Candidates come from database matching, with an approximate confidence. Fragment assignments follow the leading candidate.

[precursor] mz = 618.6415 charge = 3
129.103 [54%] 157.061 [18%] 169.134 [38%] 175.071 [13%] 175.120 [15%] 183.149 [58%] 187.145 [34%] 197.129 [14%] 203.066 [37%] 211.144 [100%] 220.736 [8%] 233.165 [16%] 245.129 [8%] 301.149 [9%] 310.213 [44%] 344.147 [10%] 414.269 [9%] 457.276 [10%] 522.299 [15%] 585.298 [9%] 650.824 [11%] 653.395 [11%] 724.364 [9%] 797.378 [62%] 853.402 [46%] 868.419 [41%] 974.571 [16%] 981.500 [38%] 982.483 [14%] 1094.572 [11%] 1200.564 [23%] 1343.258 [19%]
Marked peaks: y1 +R = 175.12, y4 +FTV = 522.30, y6 +SD = 724.36, y7 +E = 853.40, y8 +K = 981.50, y9 +L = 1094.57, b2 +SD = 203.07, b11-NH3 = 1200.56, a2 = 175.07, internal LDD = 344.15
Peptide call: SDTLDDLLKESDFTVR
Reliability: good, 90%
Other candidates: n/a
Cleavages seen: 7 of 15 | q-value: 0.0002 | Protein match: Vacuolar protein sorting-associated protein 1 (BJF96_g1301, A0A2J8E7X3) | Organism: Verticillium dahliae | Precursor neutral mass: 1852.903 Da

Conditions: Organism(s): Verticillium dahliae JR2. Recorded for this sample: strain: JR2; material: mycelium; medium: potato dextrose medium; time: 72 h growth; extract: GFP-Trap affinity pull-down. The protease here was trypsin. Instrument for these spectra: Q Exactive HF. The software merged each recognised isotope cluster into one peak at charge 1.